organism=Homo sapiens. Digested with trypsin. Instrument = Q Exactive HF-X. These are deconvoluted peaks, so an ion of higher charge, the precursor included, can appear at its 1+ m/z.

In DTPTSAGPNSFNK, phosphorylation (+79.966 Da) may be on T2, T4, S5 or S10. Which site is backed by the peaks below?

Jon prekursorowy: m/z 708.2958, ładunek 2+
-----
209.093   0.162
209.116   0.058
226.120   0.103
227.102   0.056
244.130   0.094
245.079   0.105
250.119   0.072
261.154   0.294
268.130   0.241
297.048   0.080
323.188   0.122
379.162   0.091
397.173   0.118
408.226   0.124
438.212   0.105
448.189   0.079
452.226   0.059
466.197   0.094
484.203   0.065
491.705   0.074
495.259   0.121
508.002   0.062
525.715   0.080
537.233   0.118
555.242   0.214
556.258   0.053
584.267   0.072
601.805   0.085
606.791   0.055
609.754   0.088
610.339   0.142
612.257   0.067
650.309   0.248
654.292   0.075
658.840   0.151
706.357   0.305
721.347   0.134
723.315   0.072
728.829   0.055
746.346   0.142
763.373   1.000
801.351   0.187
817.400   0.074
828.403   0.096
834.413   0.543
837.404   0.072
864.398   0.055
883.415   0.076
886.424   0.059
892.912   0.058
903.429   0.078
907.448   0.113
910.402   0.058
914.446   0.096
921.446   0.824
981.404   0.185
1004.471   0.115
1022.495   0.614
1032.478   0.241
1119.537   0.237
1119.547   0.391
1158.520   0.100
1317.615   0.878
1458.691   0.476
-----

Putting the modification on T2 matches b2 at 297.048, y10 at 1022.495 and y11 at 1119.547; putting it on T4 does not. y9 at 921.446, y10 at 1022.495 and y11 at 1119.547 can be explained by T2 but not by S5. Evidence: y7 at 763.373, y9 at 921.446 and y10 at 1022.495. Fits T2. Does not fit S10. It sits on T2: DT(ph)PTSAGPNSFNK.

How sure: firm, 99%
Peak identities: y7 at 763.373; y9 at 921.446; y10 at 1022.495; y8 at 834.413; y11 at 1119.547; y6 at 706.357; y2 at 261.154; b6-H3PO4 at 555.242; y7-NH3 at 746.346; y3 at 408.226; y4 at 495.259; b4-H3PO4 at 397.173; internal AGP at 226.120; y2-NH3 at 244.130; b2 at 297.048; y9-H2O at 903.429; b7-H3PO4 at 612.257; b5-H3PO4 at 484.203; y9-H2O^2 at 452.226; b10-H3PO4 at 910.402